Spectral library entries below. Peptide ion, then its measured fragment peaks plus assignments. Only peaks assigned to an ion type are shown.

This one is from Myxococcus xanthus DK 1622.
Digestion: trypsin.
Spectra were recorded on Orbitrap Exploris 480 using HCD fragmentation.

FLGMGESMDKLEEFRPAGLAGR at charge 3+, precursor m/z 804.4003
261.160 229 b(2)
299.172 37 GLAG internal
318.181 446 b(3)
472.775 225 y(9)^2
537.298 66 y(10)^2
544.323 125 y(6)
601.814 53 y(11)^2
641.376 69 y(7)
658.363 71 y(12)^2
698.677 125 y(19)^3
717.683 794 y(20)^3
722.410 234 y(13)^2
755.378 306 y(21)^3
779.919 111 y(14)^2
798.401 109 p-H2O^3
845.443 115 y(15)^2
888.957 406 y(16)^2
953.477 176 y(17)^2
973.483 43 y(18)-NH3^2
981.990 789 y(18)^2
1047.510 153 y(19)^2
1067.014 36 y(20)-H2O^2
1067.509 66 y(20)-NH3^2
1076.027 999 y(20)^2
1132.555 45 y(21)^2
1467.657 53 b(13)
Estimated probability: 0.99